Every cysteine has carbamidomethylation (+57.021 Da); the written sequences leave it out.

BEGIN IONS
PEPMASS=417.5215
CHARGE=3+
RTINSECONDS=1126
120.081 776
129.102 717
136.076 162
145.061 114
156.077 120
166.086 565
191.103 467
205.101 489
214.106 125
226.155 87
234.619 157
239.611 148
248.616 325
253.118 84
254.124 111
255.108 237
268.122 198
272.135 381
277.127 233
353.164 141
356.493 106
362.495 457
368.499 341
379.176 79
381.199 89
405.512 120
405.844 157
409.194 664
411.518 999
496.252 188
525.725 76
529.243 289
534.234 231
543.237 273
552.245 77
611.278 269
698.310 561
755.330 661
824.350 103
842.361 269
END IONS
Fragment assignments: y1 +F at 166.086 | y2 +S at 253.118 | y4 +RS at 496.252 | y5 +D at 611.278 | y6 +S at 698.310 | y7 +G at 755.330 | y8 +S at 842.361 | y10(3+) +RH at 379.176 | b2 +DR at 272.135 | b3 +H at 409.194 | b3(2+) at 205.101 | b4(2+) +S at 248.616 | b5(2+) +G at 277.127 | b10(2+) at 543.237 | y8-H2O at 824.350 | b2-H2O at 254.124 | b2-NH3 at 255.108 | b4-H2O(2+) at 239.611 | b5-H2O(2+) at 268.122 | b10-H2O(2+) at 534.234 | a3 at 381.199 | precursor-H2O(3+) at 411.518 | SG internal at 145.061 | imm F at 120.081
Suggested sequence: DRHSGSDRSSF (99%)
Mods: none; Elemental formula: C49H75N19O20; Theoretical neutral mass: 1249.5436 Da; Precursor error: -0.7 ppm; From protein: SERPINE1 mRNA-binding protein 1 (SERBP1, Q8NC51); Location: 194-204; Organism: Homo sapiens; Order not shown by the fragments: R8-S9

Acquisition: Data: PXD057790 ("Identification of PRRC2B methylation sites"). The sample analysed here came from Homo sapiens. Sample details: strain: HEK 293T; extract: chymotrypsin digest. Digestion of the proteins employed chymotrypsin. Measured on Q Exactive (HCD).